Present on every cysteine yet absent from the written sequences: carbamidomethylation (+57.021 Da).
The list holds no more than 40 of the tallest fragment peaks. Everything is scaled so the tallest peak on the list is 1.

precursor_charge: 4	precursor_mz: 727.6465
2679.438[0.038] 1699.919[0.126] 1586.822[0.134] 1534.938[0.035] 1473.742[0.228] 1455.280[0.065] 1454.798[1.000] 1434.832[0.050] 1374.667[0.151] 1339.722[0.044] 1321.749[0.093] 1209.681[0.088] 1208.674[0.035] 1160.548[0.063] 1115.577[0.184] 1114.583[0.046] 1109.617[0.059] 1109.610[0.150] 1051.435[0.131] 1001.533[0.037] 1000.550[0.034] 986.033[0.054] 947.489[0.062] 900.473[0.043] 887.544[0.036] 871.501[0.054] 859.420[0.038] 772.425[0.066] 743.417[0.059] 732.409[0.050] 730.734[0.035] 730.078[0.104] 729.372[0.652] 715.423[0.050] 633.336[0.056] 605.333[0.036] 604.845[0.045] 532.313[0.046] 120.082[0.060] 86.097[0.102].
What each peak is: 86.097 = immonium L/I, 604.845 = b12 2+, 633.336 = y5, 732.409 = y6, 947.489 = y8, 1109.610 = b11, 1115.577 = y10, 1208.674 = b12, 1321.749 = b13, 1374.667 = y13, 1434.832 = b14, 1473.742 = y14, 1586.822 = y15, 1699.919 = y16
Putative IDs:
* SQQGLRTPGLAVILVGSDPASQVYVSHK - 90%
PTMs: none | Calculated monoisotopic mass: 2906.5614 Da | Mass error: -1.5 ppm | Share of listed intensity explained: 33% | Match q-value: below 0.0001 | Taxon: Pseudomonas fluorescens | Observed mass: 2906.557 Da | Stretches of unproven order: S1-A11, G16-D18, P19-A20, S21-Q22, Y24-K28

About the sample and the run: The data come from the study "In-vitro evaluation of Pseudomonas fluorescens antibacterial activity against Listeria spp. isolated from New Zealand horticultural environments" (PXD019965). Sample from Pseudomonas fluorescens. Experimental condition: material: cells; medium: BHI broth; time: 24 h growth; extract: whole-cell lysate, tryptic digest. For digestion, trypsin was used. The data come from TripleTOF 6600.